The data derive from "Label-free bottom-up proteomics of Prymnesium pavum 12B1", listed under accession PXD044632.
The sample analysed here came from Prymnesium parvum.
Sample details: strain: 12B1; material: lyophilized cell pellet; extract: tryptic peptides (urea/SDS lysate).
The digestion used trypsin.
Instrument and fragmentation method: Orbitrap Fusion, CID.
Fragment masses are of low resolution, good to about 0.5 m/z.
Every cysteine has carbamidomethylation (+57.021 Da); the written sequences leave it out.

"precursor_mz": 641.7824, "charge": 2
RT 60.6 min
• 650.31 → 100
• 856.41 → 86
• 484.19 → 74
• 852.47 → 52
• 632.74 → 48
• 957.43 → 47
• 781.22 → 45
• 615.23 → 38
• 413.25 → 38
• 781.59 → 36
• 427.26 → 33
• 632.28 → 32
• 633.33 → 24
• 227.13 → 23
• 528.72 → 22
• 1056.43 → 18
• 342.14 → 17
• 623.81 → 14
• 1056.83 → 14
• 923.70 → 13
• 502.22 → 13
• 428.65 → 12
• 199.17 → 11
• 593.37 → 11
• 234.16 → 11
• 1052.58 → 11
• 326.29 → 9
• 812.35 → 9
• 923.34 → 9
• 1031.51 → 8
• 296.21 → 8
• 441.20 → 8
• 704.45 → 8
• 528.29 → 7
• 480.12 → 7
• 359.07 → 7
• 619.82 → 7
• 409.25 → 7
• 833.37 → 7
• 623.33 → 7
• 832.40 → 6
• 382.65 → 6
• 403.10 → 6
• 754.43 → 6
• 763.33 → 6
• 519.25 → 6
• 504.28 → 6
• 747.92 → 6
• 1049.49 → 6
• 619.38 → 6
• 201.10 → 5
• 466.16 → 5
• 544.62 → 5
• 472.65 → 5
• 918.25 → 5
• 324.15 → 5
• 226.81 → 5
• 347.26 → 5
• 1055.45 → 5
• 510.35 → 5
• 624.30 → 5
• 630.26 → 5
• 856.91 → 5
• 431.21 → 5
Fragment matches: 234.16: y2, 347.26: y3, 593.37: y5, 650.31: y6, 781.22: y7, 852.47: y8, 923.70: y9, 1052.58: y10, 431.21: b4, 502.22: b5, 1049.49: b10, 763.33: y7-H2O, 342.14: b3-H2O, 413.25: b4-H2O, 484.19: b5-H2O, 615.23: b6-H2O, 918.25: b9-H2O, 1031.51: b10-H2O, 403.10: a4, 632.74: parent-H2O^2+
Suggested sequence: ETEAAMGDMLSK, 99%
Modifications: none
Formula: C51H87N13O21S2
Monoisotopic mass: 1281.5581 Da
Error: -6.1 ppm
Bond coverage: 8 of 11
Species: Prymnesium parvum
Measured neutral mass: 1281.550 Da
Residues the ladder does not order: E1-T2, D8-M9, S11-K12